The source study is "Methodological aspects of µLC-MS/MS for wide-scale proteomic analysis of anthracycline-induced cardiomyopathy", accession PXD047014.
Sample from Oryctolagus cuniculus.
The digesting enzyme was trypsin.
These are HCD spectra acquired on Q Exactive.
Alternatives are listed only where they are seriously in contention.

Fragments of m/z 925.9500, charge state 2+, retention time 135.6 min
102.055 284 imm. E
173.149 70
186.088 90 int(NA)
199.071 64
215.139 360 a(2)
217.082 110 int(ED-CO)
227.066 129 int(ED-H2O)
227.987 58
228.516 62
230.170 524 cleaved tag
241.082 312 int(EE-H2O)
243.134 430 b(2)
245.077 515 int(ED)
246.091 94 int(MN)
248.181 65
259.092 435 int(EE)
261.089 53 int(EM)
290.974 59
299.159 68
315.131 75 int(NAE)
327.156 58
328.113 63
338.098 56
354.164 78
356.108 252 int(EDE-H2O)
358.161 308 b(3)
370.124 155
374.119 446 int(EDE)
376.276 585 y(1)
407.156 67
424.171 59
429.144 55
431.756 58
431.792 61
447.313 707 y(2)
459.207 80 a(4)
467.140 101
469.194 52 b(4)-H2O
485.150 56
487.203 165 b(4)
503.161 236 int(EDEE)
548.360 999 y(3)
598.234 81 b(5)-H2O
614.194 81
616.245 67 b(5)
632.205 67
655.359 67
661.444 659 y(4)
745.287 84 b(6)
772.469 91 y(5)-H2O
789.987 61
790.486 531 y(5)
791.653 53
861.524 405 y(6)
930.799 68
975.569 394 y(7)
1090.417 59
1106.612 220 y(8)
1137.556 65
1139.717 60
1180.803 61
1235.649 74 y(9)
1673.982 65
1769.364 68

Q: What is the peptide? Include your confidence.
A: LEDEEEMNAELTAK(tmt)
Chance of being right: 99%

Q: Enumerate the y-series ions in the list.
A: y1, y2, y3, y4, y5, y6, y7, y8 and y9.

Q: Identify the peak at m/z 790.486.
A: The m/z 790.486 peak is y(5), meaning the last 5 residues (ELTAK), charge 1+.